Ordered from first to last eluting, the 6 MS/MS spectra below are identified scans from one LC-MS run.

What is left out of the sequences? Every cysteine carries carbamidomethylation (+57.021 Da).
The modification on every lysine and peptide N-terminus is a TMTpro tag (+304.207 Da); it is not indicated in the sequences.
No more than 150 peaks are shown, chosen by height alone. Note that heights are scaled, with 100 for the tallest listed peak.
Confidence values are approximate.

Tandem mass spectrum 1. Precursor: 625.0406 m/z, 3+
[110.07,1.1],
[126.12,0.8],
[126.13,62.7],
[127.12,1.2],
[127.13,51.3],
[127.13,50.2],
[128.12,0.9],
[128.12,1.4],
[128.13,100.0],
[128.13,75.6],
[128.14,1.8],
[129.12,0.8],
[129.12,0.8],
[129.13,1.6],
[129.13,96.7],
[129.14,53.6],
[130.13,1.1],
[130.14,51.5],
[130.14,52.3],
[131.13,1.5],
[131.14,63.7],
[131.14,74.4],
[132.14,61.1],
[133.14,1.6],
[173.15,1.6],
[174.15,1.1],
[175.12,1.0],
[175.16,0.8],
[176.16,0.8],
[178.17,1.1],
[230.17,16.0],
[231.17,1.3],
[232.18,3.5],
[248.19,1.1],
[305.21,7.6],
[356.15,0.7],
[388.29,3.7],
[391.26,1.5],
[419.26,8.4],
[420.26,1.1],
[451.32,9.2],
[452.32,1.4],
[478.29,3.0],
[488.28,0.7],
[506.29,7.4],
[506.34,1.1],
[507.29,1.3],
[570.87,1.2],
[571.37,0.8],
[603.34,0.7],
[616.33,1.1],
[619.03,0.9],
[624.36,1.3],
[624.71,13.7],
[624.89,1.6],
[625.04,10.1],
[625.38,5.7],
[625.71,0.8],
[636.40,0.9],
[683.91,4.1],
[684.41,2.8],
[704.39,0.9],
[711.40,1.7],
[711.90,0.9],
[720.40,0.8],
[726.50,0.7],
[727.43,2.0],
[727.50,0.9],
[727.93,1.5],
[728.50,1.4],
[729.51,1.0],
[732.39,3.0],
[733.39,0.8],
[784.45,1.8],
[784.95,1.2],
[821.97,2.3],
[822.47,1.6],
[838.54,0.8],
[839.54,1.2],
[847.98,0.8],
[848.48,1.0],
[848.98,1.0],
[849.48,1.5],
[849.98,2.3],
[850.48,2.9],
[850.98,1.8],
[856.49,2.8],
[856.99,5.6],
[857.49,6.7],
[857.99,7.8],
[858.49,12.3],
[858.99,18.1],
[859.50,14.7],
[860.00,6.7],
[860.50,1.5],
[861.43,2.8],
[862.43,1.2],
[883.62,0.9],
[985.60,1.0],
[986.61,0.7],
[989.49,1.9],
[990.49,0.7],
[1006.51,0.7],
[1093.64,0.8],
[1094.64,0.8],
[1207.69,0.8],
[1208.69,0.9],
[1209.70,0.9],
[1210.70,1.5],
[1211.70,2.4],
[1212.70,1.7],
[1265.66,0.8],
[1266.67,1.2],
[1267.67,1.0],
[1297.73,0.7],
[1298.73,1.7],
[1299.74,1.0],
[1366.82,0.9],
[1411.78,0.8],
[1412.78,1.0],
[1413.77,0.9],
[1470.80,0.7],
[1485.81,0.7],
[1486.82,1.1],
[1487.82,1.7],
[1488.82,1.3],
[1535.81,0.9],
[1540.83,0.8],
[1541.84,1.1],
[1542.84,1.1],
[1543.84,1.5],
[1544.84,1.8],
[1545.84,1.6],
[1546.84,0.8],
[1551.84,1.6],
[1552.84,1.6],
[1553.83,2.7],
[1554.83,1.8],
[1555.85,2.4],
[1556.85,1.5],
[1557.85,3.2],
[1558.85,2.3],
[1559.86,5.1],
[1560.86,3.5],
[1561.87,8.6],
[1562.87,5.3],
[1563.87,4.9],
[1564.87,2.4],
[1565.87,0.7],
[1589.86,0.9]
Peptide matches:
#1 NSPEEQKK at M+1 (firm, 99%)
Modified residues: only the fixed ones
Peaks accounted for:
reporter 126.12
reporter 126.13
reporter 127.12
reporter 127.13
reporter 127.13
reporter 128.12
reporter 128.13
reporter 128.13
reporter 128.14
reporter 129.13
reporter 129.13
reporter 129.14
reporter 130.13
reporter 130.14
reporter 130.14
reporter 131.13
reporter 131.14
reporter 131.14
reporter 132.14
reporter 133.14
whole tag 305.21
int(PEE) 356.15
a1 391.26
b1 419.26
b1 isotope 420.26
y1 451.32
y1 isotope 452.32
a2 478.29
b2-H2O 488.28
b2 506.29
y3++ 506.34
b2 isotope 507.29
y4++ 570.87
y4++ isotope 571.37
b3 603.34
prec-NH3+++ 619.03
prec+++ 624.71
prec+++ isotope 625.04
prec+++ 2nd isotope 625.38
prec+++ 3rd isotope 625.71
y6++ 683.91
y6++ isotope 684.41
a4 704.39
b7++ 711.40
b7++ isotope 711.90
y7++ 727.43
y7++ isotope 727.93
b4 732.39
b4 isotope 733.39
b5 861.43
b5 isotope 862.43
y2 883.62
b6 989.49
b6 isotope 990.49
y6 1366.82

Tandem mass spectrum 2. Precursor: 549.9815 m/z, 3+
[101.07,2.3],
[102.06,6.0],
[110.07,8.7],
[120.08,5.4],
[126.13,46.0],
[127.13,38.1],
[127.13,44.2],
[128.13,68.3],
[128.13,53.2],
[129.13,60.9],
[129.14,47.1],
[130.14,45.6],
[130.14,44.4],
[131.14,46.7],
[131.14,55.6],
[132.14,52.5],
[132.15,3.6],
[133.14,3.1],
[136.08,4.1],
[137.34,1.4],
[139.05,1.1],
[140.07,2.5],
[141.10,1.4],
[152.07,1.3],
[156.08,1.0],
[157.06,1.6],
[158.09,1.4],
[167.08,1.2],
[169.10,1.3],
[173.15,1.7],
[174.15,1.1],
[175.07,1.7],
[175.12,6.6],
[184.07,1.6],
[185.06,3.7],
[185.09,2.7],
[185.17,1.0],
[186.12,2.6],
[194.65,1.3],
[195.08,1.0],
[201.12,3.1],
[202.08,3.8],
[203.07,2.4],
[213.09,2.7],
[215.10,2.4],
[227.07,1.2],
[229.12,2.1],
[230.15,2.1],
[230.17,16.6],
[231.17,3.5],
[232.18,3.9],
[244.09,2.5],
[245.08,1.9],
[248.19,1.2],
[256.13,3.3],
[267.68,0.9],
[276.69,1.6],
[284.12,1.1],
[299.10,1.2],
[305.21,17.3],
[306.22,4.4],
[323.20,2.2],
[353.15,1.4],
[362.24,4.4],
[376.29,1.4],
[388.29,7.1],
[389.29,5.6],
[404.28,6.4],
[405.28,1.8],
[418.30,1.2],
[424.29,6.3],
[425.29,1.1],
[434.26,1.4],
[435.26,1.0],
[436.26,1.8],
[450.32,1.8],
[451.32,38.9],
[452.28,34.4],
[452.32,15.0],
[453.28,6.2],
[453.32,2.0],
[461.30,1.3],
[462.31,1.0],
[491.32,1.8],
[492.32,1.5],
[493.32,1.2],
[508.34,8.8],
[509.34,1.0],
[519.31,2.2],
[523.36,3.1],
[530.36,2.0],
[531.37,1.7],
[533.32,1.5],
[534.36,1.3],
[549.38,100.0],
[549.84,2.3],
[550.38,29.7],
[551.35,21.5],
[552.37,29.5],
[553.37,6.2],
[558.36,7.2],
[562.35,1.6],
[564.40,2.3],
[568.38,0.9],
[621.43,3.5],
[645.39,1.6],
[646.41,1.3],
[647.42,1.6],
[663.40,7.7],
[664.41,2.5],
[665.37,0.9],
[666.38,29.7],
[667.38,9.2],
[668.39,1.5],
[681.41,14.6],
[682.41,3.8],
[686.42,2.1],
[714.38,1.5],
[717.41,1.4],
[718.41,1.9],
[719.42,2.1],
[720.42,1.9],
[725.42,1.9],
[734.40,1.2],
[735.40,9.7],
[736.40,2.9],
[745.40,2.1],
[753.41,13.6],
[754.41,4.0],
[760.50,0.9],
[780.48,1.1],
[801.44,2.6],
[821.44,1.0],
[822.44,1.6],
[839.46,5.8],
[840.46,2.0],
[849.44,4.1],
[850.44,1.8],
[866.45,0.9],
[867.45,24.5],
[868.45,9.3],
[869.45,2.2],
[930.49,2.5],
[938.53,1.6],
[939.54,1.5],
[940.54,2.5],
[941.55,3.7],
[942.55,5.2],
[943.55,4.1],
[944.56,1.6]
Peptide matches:
#1 FVDSNVETK at M+1 (firm, 99%)
Modified residues: only the fixed ones
Peaks accounted for:
imm(E) 102.06
imm(F) 120.08
reporter 126.13
reporter 127.13
reporter 127.13
reporter 128.13
reporter 128.13
reporter 129.13
reporter 129.14
reporter 130.14
reporter 130.14
reporter 131.14
reporter 131.14
reporter 132.14
reporter 132.15
reporter 133.14
int(DS-CO) 175.07
int(SN-H2O) 184.07
int(DS-H2O) 185.06
int(VE-CO) 201.12
int(SN) 202.08
int(DS) 203.07
int(VD) 215.10
int(VE) 229.12
y2-H2O++ 267.68
y2++ 276.69
whole tag 305.21
whole tag isotope 306.22
a1 424.29
a1 isotope 425.29
y1 451.32
b1 452.28
y1 isotope 452.32
b1 isotope 453.28
y1 2nd isotope 453.32
a2 523.36
y2-H2O 534.36
y2 552.37
y2 isotope 553.37
y3-H2O 663.40
b3 666.38
b3 isotope 667.38
b3 2nd isotope 668.39
y3 681.41
y3 isotope 682.41
a4 725.42
b4-H2O 735.40
b4-H2O isotope 736.40
b4 753.41
b4 isotope 754.41
y4 780.48
a5 839.46
a5 isotope 840.46
b5-H2O 849.44
b5-H2O isotope 850.44
b5 867.45
b5 isotope 868.45
b5 2nd isotope 869.45

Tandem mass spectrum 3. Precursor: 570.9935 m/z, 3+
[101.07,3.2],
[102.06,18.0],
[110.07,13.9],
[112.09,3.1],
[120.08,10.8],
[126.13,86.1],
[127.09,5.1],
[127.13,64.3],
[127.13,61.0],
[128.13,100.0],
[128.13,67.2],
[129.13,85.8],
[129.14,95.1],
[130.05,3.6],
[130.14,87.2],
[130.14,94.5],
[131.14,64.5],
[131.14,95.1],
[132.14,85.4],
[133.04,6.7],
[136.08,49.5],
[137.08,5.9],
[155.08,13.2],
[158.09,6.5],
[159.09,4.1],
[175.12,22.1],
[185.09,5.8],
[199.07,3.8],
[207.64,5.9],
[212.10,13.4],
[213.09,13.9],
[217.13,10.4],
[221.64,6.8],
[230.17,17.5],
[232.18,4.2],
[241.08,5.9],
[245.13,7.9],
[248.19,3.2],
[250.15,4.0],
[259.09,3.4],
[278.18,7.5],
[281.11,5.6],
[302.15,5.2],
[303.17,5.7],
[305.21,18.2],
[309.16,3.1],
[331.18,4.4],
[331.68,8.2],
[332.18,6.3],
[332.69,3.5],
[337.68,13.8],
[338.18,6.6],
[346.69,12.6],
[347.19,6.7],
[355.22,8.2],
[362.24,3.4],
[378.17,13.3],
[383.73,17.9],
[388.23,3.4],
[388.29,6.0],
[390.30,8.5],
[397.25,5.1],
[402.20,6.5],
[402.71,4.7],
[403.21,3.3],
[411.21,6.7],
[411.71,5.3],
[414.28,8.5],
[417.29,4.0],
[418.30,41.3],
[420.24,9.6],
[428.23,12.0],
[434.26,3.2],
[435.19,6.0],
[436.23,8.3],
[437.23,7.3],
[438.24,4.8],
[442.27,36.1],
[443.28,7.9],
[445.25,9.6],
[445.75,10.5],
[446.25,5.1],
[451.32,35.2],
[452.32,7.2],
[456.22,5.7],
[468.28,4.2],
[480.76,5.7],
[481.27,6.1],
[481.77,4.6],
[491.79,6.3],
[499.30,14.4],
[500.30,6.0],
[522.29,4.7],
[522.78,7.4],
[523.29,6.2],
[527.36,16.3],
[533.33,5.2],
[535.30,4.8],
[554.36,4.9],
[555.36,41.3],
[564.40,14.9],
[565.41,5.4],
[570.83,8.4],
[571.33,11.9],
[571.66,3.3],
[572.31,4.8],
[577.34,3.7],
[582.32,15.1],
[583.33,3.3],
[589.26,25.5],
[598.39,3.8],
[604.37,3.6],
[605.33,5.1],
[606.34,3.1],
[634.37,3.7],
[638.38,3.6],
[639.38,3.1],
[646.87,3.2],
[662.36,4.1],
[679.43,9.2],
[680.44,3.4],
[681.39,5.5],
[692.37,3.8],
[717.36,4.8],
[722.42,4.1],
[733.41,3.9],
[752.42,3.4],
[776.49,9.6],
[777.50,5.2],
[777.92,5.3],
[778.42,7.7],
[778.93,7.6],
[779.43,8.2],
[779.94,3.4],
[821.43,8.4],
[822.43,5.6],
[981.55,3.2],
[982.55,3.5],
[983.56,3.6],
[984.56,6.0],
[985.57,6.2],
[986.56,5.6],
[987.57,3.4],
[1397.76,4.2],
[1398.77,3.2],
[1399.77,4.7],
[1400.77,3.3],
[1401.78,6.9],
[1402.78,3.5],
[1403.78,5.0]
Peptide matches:
#1 HYSELPDIK at M+1 (firm, 99%)
Modified residues: only the fixed ones
Peaks accounted for:
imm(E) 102.06
imm(H) 110.07
reporter 126.13
reporter 127.13
reporter 127.13
reporter 128.13
reporter 128.13
reporter 129.13
reporter 129.14
reporter 130.14
reporter 130.14
reporter 131.14
reporter 131.14
reporter 132.14
imm(Y) 136.08
imm(Y) isotope 137.08
b1++ 221.64
b2++ 303.17
whole tag 305.21
b3-H2O++ 337.68
b3-H2O++ isotope 338.18
b3++ 346.69
b3++ isotope 347.19
b4-H2O++ 402.20
b4-H2O++ isotope 402.71
b4-H2O++ 2nd isotope 403.21
b4++ 411.21
b4++ isotope 411.71
a1 414.28
b1 442.27
b1 isotope 443.28
y1 451.32
y1 isotope 452.32
y2 564.40
y2 isotope 565.41
a2 577.34
b2 605.33
b2 isotope 606.34
y3 679.43
y3 isotope 680.44
b3 692.37
y4 776.49
y4 isotope 777.50

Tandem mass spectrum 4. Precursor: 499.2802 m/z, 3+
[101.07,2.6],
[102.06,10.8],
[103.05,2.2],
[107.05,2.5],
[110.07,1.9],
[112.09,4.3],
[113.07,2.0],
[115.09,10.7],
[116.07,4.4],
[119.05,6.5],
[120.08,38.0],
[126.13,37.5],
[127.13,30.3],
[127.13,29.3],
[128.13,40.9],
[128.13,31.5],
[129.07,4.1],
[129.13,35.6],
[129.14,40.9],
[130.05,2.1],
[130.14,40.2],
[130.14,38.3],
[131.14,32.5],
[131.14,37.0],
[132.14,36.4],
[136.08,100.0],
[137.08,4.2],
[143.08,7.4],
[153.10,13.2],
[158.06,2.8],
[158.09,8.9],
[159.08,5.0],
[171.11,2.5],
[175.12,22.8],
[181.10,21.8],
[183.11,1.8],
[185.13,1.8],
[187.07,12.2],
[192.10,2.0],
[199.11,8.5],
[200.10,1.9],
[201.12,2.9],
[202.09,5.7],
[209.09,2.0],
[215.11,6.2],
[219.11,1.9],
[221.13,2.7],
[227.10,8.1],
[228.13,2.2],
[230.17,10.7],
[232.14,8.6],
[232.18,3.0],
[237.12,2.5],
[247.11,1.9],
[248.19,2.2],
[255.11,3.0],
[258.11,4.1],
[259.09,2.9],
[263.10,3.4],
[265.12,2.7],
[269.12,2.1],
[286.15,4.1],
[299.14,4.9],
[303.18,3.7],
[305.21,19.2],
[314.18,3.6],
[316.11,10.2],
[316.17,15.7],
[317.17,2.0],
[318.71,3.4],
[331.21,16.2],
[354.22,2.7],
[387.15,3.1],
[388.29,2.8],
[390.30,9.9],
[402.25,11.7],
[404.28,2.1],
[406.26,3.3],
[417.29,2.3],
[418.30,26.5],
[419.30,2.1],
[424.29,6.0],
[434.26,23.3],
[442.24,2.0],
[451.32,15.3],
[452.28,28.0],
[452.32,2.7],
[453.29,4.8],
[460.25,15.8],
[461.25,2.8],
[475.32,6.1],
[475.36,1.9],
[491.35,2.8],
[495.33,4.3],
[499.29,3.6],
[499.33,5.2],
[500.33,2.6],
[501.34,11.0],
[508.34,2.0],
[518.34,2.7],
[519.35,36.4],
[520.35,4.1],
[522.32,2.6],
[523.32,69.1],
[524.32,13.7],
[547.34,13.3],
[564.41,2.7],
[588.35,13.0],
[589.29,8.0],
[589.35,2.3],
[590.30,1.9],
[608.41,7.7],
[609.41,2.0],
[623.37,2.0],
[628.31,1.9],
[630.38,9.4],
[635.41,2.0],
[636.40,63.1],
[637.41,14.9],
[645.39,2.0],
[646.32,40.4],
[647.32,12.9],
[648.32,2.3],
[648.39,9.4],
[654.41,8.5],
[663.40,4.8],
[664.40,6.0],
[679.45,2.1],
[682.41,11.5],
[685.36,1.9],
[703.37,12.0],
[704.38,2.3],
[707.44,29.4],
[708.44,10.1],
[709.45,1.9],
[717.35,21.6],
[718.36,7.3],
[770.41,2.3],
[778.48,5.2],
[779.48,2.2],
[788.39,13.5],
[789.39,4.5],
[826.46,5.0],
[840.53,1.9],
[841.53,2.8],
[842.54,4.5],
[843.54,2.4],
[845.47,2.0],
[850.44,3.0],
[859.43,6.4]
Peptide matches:
#1 FALAAAGEEVGR at M+1 (firm, 99%)
Modified residues: only the fixed ones
Peaks accounted for:
int(AG-CO) 101.07
imm(E) 102.06
imm(R-NH3) 112.09
int(AA-CO) 115.09
imm(F) 120.08
reporter 126.13
reporter 127.13
reporter 127.13
reporter 128.13
reporter 128.13
int(AG) 129.07
reporter 129.13
reporter 129.14
reporter 130.14
reporter 130.14
reporter 131.14
reporter 131.14
reporter 132.14
int(AA) 143.08
y1-NH3 158.09
int(GE-CO) 159.08
y1 175.12
int(AL) 185.13
int(GE) 187.07
int(AAG) 200.10
y2-NH3 215.11
y2 232.14
int(AGE) 258.11
int(EE) 259.09
whole tag 305.21
y3-NH3 314.18
int(GEE) 316.11
y3 331.21
int(AGEE) 387.15
a1 424.29
y4-H2O 442.24
b1 452.28
b1 isotope 453.29
y4 460.25
y4 isotope 461.25
a2 495.33
b2 523.32
b2 isotope 524.32
y5 589.29
y5 isotope 590.30
a3 608.41
a3 isotope 609.41
y6-H2O 628.31
b3 636.40
b3 isotope 637.41
y6 646.32
y6 isotope 647.32
y6 2nd isotope 648.32
a4 679.45
b4 707.44
b4 isotope 708.44
b4 2nd isotope 709.45
y7 717.35
y7 isotope 718.36
b5 778.48
b5 isotope 779.48
y8 788.39
y8 isotope 789.39
y9 859.43

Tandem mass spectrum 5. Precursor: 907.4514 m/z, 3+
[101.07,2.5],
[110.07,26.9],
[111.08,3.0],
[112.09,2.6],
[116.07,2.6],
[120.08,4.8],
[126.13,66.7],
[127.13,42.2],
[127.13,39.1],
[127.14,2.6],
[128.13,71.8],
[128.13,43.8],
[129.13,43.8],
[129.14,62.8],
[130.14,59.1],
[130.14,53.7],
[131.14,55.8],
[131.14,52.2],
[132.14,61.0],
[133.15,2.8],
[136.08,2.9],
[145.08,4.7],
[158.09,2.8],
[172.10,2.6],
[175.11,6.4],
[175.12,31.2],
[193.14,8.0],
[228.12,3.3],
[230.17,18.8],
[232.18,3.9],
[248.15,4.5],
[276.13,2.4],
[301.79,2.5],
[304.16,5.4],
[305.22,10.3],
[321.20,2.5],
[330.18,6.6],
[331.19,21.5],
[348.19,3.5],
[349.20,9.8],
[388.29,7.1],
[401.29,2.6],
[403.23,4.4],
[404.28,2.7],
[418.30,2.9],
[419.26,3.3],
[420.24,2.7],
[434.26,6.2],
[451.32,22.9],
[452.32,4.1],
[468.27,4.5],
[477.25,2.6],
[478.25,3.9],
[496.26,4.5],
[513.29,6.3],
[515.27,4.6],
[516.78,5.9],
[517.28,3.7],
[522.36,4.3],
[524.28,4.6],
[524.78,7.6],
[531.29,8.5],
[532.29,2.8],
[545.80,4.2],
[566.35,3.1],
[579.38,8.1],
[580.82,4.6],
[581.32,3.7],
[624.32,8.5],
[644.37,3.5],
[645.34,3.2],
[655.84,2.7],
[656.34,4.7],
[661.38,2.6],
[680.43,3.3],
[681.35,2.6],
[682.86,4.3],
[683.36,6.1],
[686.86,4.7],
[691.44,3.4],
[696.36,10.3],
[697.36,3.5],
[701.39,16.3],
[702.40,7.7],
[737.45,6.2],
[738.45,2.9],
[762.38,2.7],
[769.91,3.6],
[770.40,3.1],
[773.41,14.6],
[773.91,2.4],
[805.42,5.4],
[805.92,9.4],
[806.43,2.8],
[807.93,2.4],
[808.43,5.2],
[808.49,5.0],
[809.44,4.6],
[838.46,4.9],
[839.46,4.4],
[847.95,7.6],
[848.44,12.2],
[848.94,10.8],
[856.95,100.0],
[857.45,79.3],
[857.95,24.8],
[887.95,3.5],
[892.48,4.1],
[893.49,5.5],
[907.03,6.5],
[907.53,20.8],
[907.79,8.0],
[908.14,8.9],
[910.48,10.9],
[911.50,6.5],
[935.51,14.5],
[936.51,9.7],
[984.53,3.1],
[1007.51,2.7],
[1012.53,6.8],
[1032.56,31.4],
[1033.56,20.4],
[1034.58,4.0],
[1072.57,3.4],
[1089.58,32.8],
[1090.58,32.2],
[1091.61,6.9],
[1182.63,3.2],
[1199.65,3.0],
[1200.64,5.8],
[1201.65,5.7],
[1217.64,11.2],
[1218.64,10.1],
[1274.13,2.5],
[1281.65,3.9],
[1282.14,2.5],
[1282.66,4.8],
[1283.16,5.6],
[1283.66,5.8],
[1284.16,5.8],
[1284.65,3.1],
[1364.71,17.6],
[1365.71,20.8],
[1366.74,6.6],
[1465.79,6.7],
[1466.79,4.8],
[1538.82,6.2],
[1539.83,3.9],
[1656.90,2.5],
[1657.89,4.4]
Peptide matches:
#1 EFDLTHLETCEACAGTGAK at M+2 (firm, 99%)
Modified residues: only the fixed ones
Peaks accounted for:
imm(H) 110.07
imm(H) isotope 111.08
imm(F) 120.08
reporter 126.13
reporter 127.13
reporter 127.13
reporter 127.14
reporter 128.13
reporter 128.13
reporter 129.13
reporter 129.14
reporter 130.14
reporter 130.14
reporter 131.14
reporter 131.14
reporter 132.14
reporter 133.15
whole tag 305.22
b1 434.26
y1 451.32
y1 isotope 452.32
b6-H2O++ 515.27
y2 522.36
b6++ 524.28
b6++ isotope 524.78
y3 579.38
b7++ 580.82
b7++ isotope 581.32
b8++ 645.34
y4 680.43
b9-H2O++ 686.86
b3 696.36
b3 isotope 697.36
y5 737.45
y5 isotope 738.45
y6 808.49
b5-H2O 892.48
b5-H2O isotope 893.49
b5 910.48

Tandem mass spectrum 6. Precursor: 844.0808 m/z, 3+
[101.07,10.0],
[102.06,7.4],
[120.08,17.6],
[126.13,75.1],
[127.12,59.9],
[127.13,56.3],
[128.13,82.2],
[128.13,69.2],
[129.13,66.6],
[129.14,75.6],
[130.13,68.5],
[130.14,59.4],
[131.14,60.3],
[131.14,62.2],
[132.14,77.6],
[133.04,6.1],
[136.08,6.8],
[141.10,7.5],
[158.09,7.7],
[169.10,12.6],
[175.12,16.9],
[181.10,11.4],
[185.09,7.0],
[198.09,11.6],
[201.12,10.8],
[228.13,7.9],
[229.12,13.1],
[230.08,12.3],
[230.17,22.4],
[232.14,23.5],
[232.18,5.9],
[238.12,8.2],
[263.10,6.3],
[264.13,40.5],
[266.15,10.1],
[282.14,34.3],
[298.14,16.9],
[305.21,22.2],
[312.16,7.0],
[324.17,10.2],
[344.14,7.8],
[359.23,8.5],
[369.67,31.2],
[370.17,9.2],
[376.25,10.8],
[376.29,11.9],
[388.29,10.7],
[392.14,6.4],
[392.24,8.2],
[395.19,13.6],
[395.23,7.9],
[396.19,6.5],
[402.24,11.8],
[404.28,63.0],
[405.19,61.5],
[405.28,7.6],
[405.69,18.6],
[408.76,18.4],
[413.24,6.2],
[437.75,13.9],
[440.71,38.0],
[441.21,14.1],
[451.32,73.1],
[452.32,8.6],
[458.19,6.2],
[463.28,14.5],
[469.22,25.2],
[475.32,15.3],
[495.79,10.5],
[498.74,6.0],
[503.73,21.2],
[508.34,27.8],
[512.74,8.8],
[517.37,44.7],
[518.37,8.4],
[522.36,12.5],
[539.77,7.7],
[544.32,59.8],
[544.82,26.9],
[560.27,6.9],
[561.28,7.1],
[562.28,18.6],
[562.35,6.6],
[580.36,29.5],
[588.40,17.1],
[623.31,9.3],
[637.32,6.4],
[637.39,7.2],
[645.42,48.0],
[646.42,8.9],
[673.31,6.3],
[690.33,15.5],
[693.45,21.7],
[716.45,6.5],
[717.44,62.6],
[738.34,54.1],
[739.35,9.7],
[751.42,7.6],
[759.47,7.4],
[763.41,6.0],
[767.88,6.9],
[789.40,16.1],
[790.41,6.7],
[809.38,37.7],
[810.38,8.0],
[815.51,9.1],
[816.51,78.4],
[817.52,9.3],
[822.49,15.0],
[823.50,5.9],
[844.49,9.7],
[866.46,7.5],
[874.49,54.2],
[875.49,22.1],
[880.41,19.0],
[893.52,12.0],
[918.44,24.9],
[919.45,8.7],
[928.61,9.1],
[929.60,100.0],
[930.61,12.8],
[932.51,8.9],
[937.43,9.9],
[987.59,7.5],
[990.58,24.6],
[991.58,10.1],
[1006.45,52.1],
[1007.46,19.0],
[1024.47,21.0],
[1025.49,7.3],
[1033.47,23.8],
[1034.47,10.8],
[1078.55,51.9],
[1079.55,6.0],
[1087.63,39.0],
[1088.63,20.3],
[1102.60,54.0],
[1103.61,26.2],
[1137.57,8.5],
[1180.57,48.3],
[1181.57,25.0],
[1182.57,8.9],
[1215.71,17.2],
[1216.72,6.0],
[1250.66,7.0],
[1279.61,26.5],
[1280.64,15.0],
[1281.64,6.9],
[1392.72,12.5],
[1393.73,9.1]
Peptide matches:
#1 SACDAAGSLLVFDEVQCGLGR at M+1 (firm, 99%)
Modified residues: only the fixed ones
Peaks accounted for:
imm(Q) 101.07
imm(E) 102.06
imm(F) 120.08
reporter 126.13
reporter 127.12
reporter 127.13
reporter 128.13
reporter 128.13
reporter 129.13
reporter 129.14
reporter 130.13
reporter 130.14
reporter 131.14
reporter 131.14
reporter 132.14
imm(C(cam)) 133.04
y1-NH3 158.09
y1 175.12
int(GLG) 228.13
y2 232.14
whole tag 305.21
int(DEV) 344.14
int(FDE) 392.14
b1 392.24
y4 402.24
b2 463.28
y5 562.28
b3 623.31
y6-NH3 673.31
y6 690.33
b4 738.34
b4 isotope 739.35
y7 789.40
y7 isotope 790.41
b5 809.38
b5 isotope 810.38
b6 880.41
y8 918.44
y8 isotope 919.45
b7 937.43
b8-H2O 1006.45
b8-H2O isotope 1007.46
b8 1024.47
y9 1033.47
y9 isotope 1034.47
y11 1279.61

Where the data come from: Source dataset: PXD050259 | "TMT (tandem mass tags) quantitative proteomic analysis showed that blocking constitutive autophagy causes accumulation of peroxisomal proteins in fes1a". Species of origin: Arabidopsis thaliana. The sample: material: seedlings; medium: MS solid medium. Digest: trypsin. Setup: Q Exactive HF, HCD.